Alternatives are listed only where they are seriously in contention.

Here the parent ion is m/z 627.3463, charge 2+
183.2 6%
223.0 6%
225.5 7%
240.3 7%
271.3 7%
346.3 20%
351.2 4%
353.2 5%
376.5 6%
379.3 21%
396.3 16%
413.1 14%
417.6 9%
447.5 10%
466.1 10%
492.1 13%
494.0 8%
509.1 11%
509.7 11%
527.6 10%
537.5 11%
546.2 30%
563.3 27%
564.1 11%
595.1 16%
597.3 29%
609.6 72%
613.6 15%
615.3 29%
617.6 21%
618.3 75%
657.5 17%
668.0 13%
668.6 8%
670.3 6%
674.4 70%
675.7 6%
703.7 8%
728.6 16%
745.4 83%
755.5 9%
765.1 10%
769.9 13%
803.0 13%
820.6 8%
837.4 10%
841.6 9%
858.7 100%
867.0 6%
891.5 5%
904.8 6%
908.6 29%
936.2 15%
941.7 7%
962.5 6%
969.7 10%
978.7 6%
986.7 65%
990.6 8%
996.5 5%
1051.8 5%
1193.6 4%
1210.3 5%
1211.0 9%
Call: (+26.02)-QLQLAQEAAQK, moderate
Neutral mass: 1252.678 Da
Peak annotations:
858.7  y8
745.4  y7
618.3  p-H2O++
674.4  y6
986.7  y9
908.6  b8
563.3  b5-NH3
379.3  b3-NH3
346.3  y3
396.3  b3
820.6  b7-NH3
494.0  y9++
240.3  a2
962.5  b9-NH3
891.5  b8-NH3

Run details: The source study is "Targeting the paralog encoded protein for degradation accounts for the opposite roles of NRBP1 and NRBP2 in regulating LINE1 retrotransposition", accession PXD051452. Origin (species): Homo sapiens. Sample details: strain: MCF-7; material: cells; extract: immunoprecipitate, in-gel trypsin digest. Protease: trypsin. The fragment scans are low resolution (about ±0.5 m/z).